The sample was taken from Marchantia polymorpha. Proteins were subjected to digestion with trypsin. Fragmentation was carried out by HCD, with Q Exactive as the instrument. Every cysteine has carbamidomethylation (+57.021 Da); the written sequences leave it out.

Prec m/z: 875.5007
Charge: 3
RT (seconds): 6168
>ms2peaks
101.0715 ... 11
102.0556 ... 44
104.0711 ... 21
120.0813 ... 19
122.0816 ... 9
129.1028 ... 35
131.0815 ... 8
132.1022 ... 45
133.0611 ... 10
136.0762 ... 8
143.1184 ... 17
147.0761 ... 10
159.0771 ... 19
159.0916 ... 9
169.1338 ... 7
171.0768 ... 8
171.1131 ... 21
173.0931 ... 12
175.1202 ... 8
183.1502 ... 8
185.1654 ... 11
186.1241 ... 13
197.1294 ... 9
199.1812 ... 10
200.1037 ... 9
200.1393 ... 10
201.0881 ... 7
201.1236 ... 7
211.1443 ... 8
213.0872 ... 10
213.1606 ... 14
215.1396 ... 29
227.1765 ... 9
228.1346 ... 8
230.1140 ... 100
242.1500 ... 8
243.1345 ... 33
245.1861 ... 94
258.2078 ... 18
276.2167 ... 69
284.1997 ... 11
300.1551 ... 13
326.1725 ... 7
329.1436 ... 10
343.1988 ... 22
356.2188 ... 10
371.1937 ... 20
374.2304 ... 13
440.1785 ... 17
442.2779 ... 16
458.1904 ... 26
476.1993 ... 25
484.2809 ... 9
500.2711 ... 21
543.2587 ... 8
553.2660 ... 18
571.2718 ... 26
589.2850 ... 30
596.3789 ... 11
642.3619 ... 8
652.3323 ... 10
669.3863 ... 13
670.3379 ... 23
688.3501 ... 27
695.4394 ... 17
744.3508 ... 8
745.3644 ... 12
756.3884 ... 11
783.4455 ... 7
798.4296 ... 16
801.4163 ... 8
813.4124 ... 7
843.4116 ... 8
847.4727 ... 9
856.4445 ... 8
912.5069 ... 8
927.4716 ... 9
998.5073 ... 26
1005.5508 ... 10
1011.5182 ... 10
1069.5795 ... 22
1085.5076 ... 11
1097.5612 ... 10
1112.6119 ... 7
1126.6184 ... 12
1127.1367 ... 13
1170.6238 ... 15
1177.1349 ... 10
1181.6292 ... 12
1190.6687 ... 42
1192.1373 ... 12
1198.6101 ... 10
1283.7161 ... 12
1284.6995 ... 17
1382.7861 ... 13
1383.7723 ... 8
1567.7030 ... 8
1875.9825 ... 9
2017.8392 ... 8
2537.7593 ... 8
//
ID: SASTEIVGKPTVLVAEKLGEAGLELL (0.99)
Monoisotopic mass: 2623.4684 Da
Error: +4.5 ppm
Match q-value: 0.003
Source protein: D-3-phosphoglycerate dehydrogenase (AXG93_1333s1150, A0A176WQX5)
Residues: 81-106
Residues whose order the peaks leave open: S1-A2, S3-E5, K9-V12, A15-E20, A21-G22
Assigned peaks: 132.1022 = y1, 245.1861 = y2, 374.2304 = y3, 159.0771 = b2, 476.1993 = b5, 589.2850 = b6, 688.3501 = b7, 745.3644 = b8, 1170.6238 = b12, 1283.7161 = b13, 642.3619 = b13^2+, 1382.7861 = b14, 1005.5508 = b20^2+, 1069.5795 = b22^2+, 1190.6687 = b24^2+, 227.1765 = y2-18, 356.2188 = y3-18, 329.1436 = b4-18, 458.1904 = b5-18, 571.2718 = b6-18, 670.3379 = b7-18, 856.4445 = b9-17, 847.4727 = b17-17^2+, 1181.6292 = b24-18^2+, 131.0815 = a2, 242.1500 = int AGL, 300.1551 = int VAE, 371.1937 = int LGEA, 102.0556 = immonium E